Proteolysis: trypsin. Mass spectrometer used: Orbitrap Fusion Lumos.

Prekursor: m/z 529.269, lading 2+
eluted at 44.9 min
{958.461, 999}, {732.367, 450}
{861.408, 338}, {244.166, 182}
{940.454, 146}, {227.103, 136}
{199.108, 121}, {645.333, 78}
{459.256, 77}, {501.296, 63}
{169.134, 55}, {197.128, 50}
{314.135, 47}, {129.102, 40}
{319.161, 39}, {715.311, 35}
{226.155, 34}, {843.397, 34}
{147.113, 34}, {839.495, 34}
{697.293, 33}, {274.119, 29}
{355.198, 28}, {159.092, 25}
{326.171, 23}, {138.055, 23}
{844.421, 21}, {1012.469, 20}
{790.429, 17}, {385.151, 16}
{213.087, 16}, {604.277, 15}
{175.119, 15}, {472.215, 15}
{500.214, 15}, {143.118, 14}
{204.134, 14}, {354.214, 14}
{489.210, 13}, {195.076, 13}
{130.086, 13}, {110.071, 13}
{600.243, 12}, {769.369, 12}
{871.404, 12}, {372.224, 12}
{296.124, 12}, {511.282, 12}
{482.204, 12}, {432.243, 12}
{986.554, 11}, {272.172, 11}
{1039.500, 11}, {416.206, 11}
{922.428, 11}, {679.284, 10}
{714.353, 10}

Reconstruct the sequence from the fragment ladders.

The 2+ precursor at m/z 529.269 corresponds to a neutral mass of 1056.523 Da.

In the y series, reading runs from the C-terminus and begins at water plus a proton (19.018):
y1 147.113: +128.095 = K
y2 244.166: +97.053 = P
y3 372.224: +128.058 = Q
y4 459.256: +87.032 = S
y5 645.333: +186.077 = W
y6 732.367: +87.034 = S
y7 861.408: +129.041 = E
y8 958.461: +97.053 = P
From the last y ion to the intact peptide (MH+): 99.07 = V

b series, read from the N-terminus, beginning at a proton (1.007):
b2 197.128: +196.121 = maybe P + V; order not shown
b3 326.171: +129.043 = E

VPESWSQPK, calculated mass 1056.524 Da, is the peptide that was matched.

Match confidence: confident
Identified fragments: y1 +K at 147.11, y2 +P at 244.17, y3 +Q at 372.22, y4 +S at 459.26, y5 +W at 645.33, y6 +S at 732.37, y7 +E at 861.41, y8 +P at 958.46, b2 +VP at 197.13, b3 +E at 326.17, y1-H2O at 129.10, y1-NH3 at 130.09, y2-H2O at 226.16, y3-H2O at 354.21, y3-NH3 at 355.20, y6-H2O at 714.35, y7-H2O at 843.40, y8-H2O at 940.45, a2 at 169.13, int PE-CO at 199.11, int PE at 227.10, int SW at 274.12, int PES-H2O at 296.12, int PES at 314.14, int SWSQ at 489.21, int PESW at 500.21, immonium W at 159.09